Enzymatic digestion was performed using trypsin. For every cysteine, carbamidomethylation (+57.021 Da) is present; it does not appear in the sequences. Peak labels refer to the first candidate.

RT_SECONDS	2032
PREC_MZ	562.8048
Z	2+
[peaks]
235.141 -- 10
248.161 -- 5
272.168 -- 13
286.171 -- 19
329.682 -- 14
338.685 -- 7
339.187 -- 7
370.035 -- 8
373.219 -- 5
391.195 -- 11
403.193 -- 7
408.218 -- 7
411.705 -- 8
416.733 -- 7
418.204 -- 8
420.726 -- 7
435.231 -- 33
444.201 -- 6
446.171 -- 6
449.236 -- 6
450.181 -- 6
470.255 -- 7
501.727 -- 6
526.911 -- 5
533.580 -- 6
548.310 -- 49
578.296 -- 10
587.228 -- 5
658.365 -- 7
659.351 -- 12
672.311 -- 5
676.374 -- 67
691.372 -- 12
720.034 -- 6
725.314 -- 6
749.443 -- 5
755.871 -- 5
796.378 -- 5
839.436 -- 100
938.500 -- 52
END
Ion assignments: [(272.168, "y2 +PR"), (435.231, "y3 +Y"), (548.310, "y4 +I"), (676.374, "y5 +Q"), (338.685, "y5++"), (839.436, "y6 +Y"), (938.500, "y7 +V"), (286.171, "b3 +SVV"), (449.236, "b4 +Y"), (418.204, "y3-NH3"), (659.351, "y5-NH3"), (411.705, "y6-NH3++"), (391.195, "int. VYQ")]
Call: SVVYQIYPR (secure)
Precursor error: -6.7 ppm | Backbone bonds with an ion: 6 of 8 | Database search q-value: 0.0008 | Neutral mass: 1123.595 Da | Order taken from the database: S1-V2, P8-R9